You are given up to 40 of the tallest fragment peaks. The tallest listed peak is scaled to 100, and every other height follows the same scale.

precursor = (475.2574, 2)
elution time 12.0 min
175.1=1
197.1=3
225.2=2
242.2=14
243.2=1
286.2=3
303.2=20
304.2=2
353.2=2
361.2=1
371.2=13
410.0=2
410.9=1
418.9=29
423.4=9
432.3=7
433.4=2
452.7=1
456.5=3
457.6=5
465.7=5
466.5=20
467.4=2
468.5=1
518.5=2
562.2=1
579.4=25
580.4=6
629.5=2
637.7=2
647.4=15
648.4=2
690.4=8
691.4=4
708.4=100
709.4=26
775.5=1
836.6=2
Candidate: LKEFEQR
ID confidence: 0.99
Modifications: none
Chemical formula: C42H68N12O13
Monoisotopic mass: 948.5029 Da
Matched intensity: 85%
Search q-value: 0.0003
From protein: Trigger factor (tig, P80698)
Position in protein: 317-323
Termini: one end was not made by the enzyme
Order not fixed by the main ion series: none
Fragment ions: 175.1 is y1; 242.2 is b2; 286.2 is y2-NH3; 303.2 is y2; 371.2 is b3; 418.9 is y6²⁺; 432.3 is y3; 433.4 is y3 M+1; 466.5 is precursor-H2O²⁺; 579.4 is y4; 580.4 is y4 M+1; 647.4 is b5; 648.4 is b5 M+1; 690.4 is y5-H2O; 708.4 is y5; 709.4 is y5 M+1

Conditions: Sample species: Bacillus subtilis subsp. subtilis str. 168. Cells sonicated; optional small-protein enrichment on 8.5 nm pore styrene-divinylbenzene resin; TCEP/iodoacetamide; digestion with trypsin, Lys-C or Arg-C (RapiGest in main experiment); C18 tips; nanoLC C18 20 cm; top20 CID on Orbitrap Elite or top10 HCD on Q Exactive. enzyme=trypsin. The fragments were produced by CID. The fragment scans are low resolution (about ±0.5 m/z).